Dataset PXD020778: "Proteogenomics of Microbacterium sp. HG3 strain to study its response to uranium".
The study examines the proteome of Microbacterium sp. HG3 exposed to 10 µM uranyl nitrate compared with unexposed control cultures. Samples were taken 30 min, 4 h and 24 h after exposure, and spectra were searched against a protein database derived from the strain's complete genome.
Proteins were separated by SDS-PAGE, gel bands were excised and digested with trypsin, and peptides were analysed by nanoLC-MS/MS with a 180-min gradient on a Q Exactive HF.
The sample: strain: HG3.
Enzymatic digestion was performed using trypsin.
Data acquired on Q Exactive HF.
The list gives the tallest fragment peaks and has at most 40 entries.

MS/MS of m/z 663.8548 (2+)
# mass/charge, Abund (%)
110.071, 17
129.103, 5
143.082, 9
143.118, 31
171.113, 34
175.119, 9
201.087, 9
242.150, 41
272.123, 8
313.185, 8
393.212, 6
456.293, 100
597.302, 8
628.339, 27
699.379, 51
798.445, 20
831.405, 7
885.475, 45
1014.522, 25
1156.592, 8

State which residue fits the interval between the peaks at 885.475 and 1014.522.
Taking the difference yields 129.047, in agreement with glutamate (E), residue mass 129.043.

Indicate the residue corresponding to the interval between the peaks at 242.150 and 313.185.
The peaks are 71.035 apart, matching alanine (A) with residue mass 71.037.

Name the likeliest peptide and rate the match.
GIAAESVAGDPIAR
Posterior probability: 99%

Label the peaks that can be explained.
  175.119 y1
  456.293 y4
  798.445 y8
  885.475 y9
  1014.522 y10
  1156.592 y12
  171.113 b2
  242.150 b3
  313.185 b4
  143.118 a2
  143.082 int(AA)
  201.087 int(AE)
  272.123 int(AAE)

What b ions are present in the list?
b2, b3 and b4.